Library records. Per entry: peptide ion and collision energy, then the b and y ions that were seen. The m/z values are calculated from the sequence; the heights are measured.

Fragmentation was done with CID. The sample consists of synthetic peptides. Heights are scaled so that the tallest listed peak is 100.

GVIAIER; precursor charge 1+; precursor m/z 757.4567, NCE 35
270.181   49.0 (b3)
304.162   8.0 (y2)
341.218   100.0 (b4)
417.246   9.0 (y3)
454.302   31.0 (b5)
488.283   17.0 (y4)
583.345   11.0 (b6)
601.367   12.0 (y5)
700.435   3.0 (y6)

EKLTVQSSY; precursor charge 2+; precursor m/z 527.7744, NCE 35
182.081   50.0 (y1)
258.145   5.0 (b2)
269.113   25.0 (y2)
286.176   1.0 (b5^2)
356.145   65.0 (y3)
371.229   15.0 (b3)
393.721   1.0 (b7^2)
437.237   16.0 (b8^2)
463.253   2.0 (y8^2)
472.277   16.0 (b4)
484.204   100.0 (y4)
571.345   26.0 (b5)
583.272   35.0 (y5)
684.320   21.0 (y6)
699.404   33.0 (b6)
786.436   12.0 (b7)
797.404   37.0 (y7)
873.468   32.0 (b8)

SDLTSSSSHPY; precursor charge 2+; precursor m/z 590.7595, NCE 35
182.081   5.1 (y1)
203.066   5.1 (b2)
279.134   24.0 (y2)
295.632   5.1 (y5^2)
316.150   29.1 (b3)
416.193   16.5 (y3)
417.198   45.6 (b4)
433.188   13.9 (y8^2)
489.730   31.6 (y9^2)
500.223   43.0 (b10^2)
503.225   22.8 (y4)
504.230   11.4 (b5)
547.243   21.5 (y10^2)
591.262   1.3 (b6)
677.289   43.0 (y6)
678.294   16.5 (b7)
764.321   87.4 (y7)
765.326   30.4 (b8)
865.369   100.0 (y8)
902.385   21.5 (b9)
978.453   19.0 (y9)
999.438   16.5 (b10)

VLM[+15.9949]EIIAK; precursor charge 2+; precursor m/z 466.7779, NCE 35
147.113   2.0 (y1)
213.160   22.0 (b2)
218.150   6.0 (y2)
287.184   2.0 (y5^2)
331.234   9.0 (y3)
360.195   18.0 (b3)
360.702   4.0 (y6^2)
417.244   78.0 (y7^2)
444.318   39.0 (y4)
489.238   4.0 (b4)
573.361   25.0 (y5)
602.322   5.0 (b5)
715.406   7.0 (b6)
720.396   100.0 (y6)
786.443   8.0 (b7)
833.480   8.0 (y7)

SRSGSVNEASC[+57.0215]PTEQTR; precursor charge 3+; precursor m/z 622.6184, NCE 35
244.140   2.0 (b2)
276.167   3.0 (y2)
366.188   24.0 (y6^2)
404.225   8.0 (y3)
409.194   7.0 (b8^2)
444.712   18.0 (b9^2)
446.203   22.0 (y7^2)
488.228   17.0 (b10^2)
489.719   12.0 (y8^2)
525.238   7.0 (y9^2)
533.268   7.0 (y4)
568.243   43.0 (b11^2)
574.294   6.0 (b6)
589.759   3.0 (y10^2)
616.770   2.0 (b12^2)
634.315   5.0 (y5)
646.780   1.0 (y11^2)
667.294   4.0 (b13^2)
688.337   4.0 (b7)
731.368   100.0 (y6)
795.844   7.0 (b15^2)
811.857   1.0 (y15^2)
817.380   8.0 (b8)
846.368   7.0 (b16^2)
888.417   12.0 (b9)
889.908   3.0 (y16^2)
891.399   17.0 (y7)
975.449   10.0 (b10)
978.431   19.0 (y8)
1049.468   3.0 (y9)
1135.480   11.0 (b11)

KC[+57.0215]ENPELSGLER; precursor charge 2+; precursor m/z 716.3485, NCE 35
289.133   4.0 (b2)
304.162   3.0 (y2)
417.246   2.0 (y3)
418.175   8.0 (b3)
450.743   2.0 (y8^2)
474.267   11.0 (y4)
479.719   2.0 (b8^2)
508.229   1.0 (b9^2)
532.218   9.0 (b4)
561.299   27.0 (y5)
629.271   2.0 (b5)
652.301   16.0 (y11^2)
674.383   23.0 (y6)
758.314   6.0 (b6)
803.426   6.0 (y7)
871.398   8.0 (b7)
900.479   100.0 (y8)
958.430   5.0 (b8)
1014.521   38.0 (y9)
1015.451   18.0 (b9)
1128.535   4.0 (b10)
1143.564   28.0 (y10)
1257.578   10.0 (b11)
1303.595   31.0 (y11)

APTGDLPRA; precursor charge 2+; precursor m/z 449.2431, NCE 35
169.097   11.1 (b2)
270.145   7.1 (b3)
327.166   4.0 (b4)
343.209   23.2 (y3)
365.198   21.2 (y7^2)
404.719   11.1 (b8^2)
413.725   100.0 (y8^2)
442.193   9.1 (b5)
456.293   19.2 (y4)
555.277   6.1 (b6)
571.320   14.1 (y5)
628.341   32.3 (y6)
729.389   41.4 (y7)

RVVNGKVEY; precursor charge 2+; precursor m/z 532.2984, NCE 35
182.081   8.0 (y1)
256.177   3.0 (b2)
311.124   6.0 (y2)
327.706   5.0 (b6^2)
355.245   14.0 (b3)
377.240   33.0 (b7^2)
410.192   12.0 (y3)
441.761   100.0 (b8^2)
469.288   12.0 (b4)
526.310   9.0 (b5)
538.287   1.0 (y4)
595.309   2.0 (y5)
654.405   59.0 (b6)
709.352   2.0 (y6)
753.473   65.0 (b7)
808.420   1.0 (y7)
882.516   4.0 (b8)
907.488   1.0 (y8)

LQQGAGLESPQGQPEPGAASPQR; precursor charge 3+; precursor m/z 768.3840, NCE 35
242.150   2.1 (b2)
244.135   1.0 (y4^2)
279.653   2.1 (y5^2)
303.178   2.1 (y2)
315.172   2.1 (y6^2)
370.208   6.2 (b3)
392.209   39.2 (y8^2)
400.230   10.3 (y3)
427.230   3.1 (b4)
487.262   19.6 (y4)
498.267   35.1 (b5)
505.257   48.5 (y10^2)
555.289   10.3 (b6)
558.299   25.8 (y5)
569.286   7.2 (y11^2)
597.797   11.3 (y12^2)
629.337   10.3 (y6)
661.826   9.3 (y13^2)
668.373   30.9 (b7)
686.358   12.4 (y7)
710.352   48.5 (y14^2)
753.868   100.0 (y15^2)
783.411   73.2 (y8)
797.415   73.2 (b8)
818.390   24.7 (y16^2)
874.932   10.3 (y17^2)
884.447   26.8 (b9)
903.442   17.5 (y18^2)
912.453   5.2 (y9)
938.961   4.1 (y19^2)
967.472   13.4 (y20^2)
981.500   5.2 (b10)
1009.506   78.4 (y10)
1031.501   11.3 (y21^2)
1109.559   11.3 (b11)
1137.565   3.1 (y11)
1166.580   4.1 (b12)
1194.586   2.1 (y12)
1294.639   40.2 (b13)
1391.691   1.0 (b14)
1520.734   6.2 (b15)